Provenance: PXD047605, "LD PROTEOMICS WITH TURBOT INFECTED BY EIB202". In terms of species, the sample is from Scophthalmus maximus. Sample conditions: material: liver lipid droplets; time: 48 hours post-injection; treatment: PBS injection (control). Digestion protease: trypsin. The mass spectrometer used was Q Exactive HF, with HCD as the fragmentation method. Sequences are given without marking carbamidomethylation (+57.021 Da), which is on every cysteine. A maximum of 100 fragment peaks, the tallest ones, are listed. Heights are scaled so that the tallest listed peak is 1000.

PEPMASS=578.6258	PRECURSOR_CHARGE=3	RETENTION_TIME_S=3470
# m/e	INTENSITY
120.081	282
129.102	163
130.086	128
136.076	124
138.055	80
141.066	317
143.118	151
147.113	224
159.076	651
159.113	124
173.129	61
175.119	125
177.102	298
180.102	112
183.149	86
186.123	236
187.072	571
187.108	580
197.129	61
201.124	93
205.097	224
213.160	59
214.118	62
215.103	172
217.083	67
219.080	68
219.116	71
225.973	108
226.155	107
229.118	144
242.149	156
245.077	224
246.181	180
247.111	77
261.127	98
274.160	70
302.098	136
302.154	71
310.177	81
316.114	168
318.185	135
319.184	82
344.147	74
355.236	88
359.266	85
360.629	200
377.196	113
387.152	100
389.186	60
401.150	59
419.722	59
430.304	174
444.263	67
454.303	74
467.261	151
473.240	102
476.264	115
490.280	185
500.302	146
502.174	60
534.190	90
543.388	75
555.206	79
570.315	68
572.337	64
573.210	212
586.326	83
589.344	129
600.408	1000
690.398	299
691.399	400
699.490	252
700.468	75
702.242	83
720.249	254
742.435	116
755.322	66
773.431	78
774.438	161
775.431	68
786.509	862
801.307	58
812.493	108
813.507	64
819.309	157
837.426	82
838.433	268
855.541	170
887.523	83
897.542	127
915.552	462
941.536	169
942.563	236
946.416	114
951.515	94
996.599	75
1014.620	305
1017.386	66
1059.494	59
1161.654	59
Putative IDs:
1. GEDEAAM(ox)VESVGLALVK (very strong, 99%)
Mods: oxidation on M7
Formula: C73H124N18O28S
Theoretical neutral mass: 1732.8553 Da
Mass error: +0.1 ppm
Matched intensity: 42%
Measured neutral mass: 1732.856 Da
Peak labels:
mz,ion
147.113,y1
246.181,y2
359.266,y3
430.304,y4
543.388,y5
600.408,y6
786.509,y8
915.552,y9
1014.620,y10
1161.654,y11
187.072,b2
302.098,b3
502.174,b5
573.210,b6
720.249,b7
819.309,b8
129.102,y1-H2O
130.086,y1-NH3
897.542,y9-H2O
996.599,y10-H2O
555.206,b6-H2O
702.242,b7-H2O
755.322,b8-CH4SO
801.307,b8-H2O
1017.386,b10-H2O
159.076,a2
242.149,internal-GLA
316.114,internal-DEA
355.236,internal-GLAL
387.152,internal-DEAA
389.186,internal-AAM(ox)V
Likely co-fragmented peptide: GFLM(ox)TVIAMR [z=2] - y1 175.119, b2 205.097, y3 377.196, y4 490.280, y6 690.398, y7 837.426